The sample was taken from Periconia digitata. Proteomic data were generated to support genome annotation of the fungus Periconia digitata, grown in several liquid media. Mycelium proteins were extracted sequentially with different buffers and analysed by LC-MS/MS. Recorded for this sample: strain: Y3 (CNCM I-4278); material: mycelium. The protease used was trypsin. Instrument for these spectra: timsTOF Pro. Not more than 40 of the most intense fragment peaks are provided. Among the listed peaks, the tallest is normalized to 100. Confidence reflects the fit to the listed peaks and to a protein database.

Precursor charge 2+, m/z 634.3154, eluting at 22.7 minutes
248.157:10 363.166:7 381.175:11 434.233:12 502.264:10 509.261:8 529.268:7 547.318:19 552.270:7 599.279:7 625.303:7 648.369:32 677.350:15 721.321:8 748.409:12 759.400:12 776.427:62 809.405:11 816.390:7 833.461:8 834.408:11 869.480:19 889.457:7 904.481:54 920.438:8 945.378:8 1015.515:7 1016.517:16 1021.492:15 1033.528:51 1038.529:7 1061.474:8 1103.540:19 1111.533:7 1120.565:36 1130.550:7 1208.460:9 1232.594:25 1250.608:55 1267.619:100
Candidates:
1. FSEQQTLWTK [99%]
Modifications: none
Calculated mass: 1266.6245 Da
Error: -6.5 ppm
Matched intensity: 65%
Bonds covered: 8 of 9
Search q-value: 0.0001
Protein match: adenosine deaminase (PDIGIT_LOCUS1571, A0A9W4XQ46)
Taxon: Periconia digitata
Observed mass: 1266.616 Da
Order not shown by the fragments: T9-K10
Fragment annotation: {"y2": 248.157, "y3": 434.233, "int(TLWT)": 502.264, "y4": 547.318, "y9-17(2+)": 552.270, "p-18(2+)": 625.303, "y5": 648.369, "b6": 721.321, "y6-17": 759.400, "y6": 776.427, "b7-18": 816.390, "b7": 834.408, "y7": 904.481, "y8-18": 1015.515, "y8-17": 1016.517, "y8": 1033.528, "y9-17": 1103.540, "y9": 1120.565, "p": 1267.619}